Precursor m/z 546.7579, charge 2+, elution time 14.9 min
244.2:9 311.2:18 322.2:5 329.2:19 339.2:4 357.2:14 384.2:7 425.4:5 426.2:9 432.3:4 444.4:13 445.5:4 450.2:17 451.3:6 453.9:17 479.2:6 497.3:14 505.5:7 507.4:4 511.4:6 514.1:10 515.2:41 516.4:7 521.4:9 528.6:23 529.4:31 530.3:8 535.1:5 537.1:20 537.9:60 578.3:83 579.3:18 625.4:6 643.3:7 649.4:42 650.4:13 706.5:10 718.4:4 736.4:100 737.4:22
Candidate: ADGLSAGAQM(ox)R
Confidence: confident
Runners-up: none in contention
PTMs: oxidation on M10
Formula: C42H73N15O17S
Calculated monoisotopic mass: 1091.5030 Da
Error: -1.6 ppm
Explained intensity: 76%
Residues the ladder does not order: M10-R11
Assignments:
| m/z | ion |
|---|---|
| 244.2 | b3 |
| 322.2 | y2 |
| 329.2 | a4 |
| 339.2 | b4-H2O |
| 357.2 | b4 |
| 425.4 | y8(2+) |
| 426.2 | b5-H2O |
| 432.3 | y3-H2O |
| 450.2 | y3 |
| 451.3 | y3+i |
| 453.9 | y9(2+) |
| 497.3 | b6-H2O |
| 511.4 | y10(2+) |
| 515.2 | b6 |
| 521.4 | y4 |
| 537.9 | p-H2O(2+) |
| 578.3 | y5 |
| 579.3 | y5+i |
| 625.4 | b8-H2O |
| 643.3 | b8 |
| 649.4 | y6 |
| 650.4 | y6+i |
| 718.4 | y7-H2O |
| 736.4 | y7 |
| 737.4 | y7+i |

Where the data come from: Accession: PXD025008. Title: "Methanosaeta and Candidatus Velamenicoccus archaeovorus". The sample: run type: fraction series; organism: Methanosaeta and Candidatus Velamenicoccus archaeovorus (enrichment culture); material: cells; medium: methanogenic medium with limonene as carbon source; extract: 10 000 S pellet (10kS cells); fraction: gel slice 02. Protein cleavage by trypsin. Which instrument and fragmentation? LTQ Orbitrap Velos and CID. Fragment tolerance: 0.5 m/z.